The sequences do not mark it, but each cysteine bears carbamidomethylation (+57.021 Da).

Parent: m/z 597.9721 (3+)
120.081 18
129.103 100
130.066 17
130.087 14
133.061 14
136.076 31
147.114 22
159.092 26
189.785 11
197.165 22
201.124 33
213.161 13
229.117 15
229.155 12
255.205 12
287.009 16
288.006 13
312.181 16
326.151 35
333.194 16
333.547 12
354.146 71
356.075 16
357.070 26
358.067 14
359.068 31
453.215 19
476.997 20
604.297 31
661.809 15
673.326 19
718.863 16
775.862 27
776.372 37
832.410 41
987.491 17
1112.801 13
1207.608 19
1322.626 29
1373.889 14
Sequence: KLDIDGYASRPDQWK
Conf.: 0.99
Close rivals: n/a
PTMs: none
Chemical formula: C80H122N22O25
Calculated monoisotopic mass: 1790.8951 Da
Explained intensity: 43%
Precursor neutral mass: 1790.894 Da
Assigned peaks: {"147.114": "y1+", "333.194": "y2+", "673.326": "y5+", "987.491": "y8+", "1207.608": "y10+", "604.297": "y10++", "1322.626": "y11+", "661.809": "y11++", "775.862": "y13++", "832.410": "y14++", "129.103": "y1-H2O+", "130.087": "y1-NH3+", "136.076": "Y immonium", "159.092": "W immonium"}

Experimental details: Taxonomy: Arabidopsis thaliana. Recorded for this sample: genotype: PRR9:PRR9-GFP transgenic; material: seedlings; treatment: blue light 40 µmol m-2 s-1; time: 5 h blue light from ZT0 (ZT5); medium: MS medium with 3% sucrose; extract: GFP-Trap immunoprecipitation of PRR9-GFP, on-bead trypsin digest. The proteins were cleaved with trypsin. The measurements used Orbitrap Fusion Lumos as the mass spectrometer and HCD for fragmentation.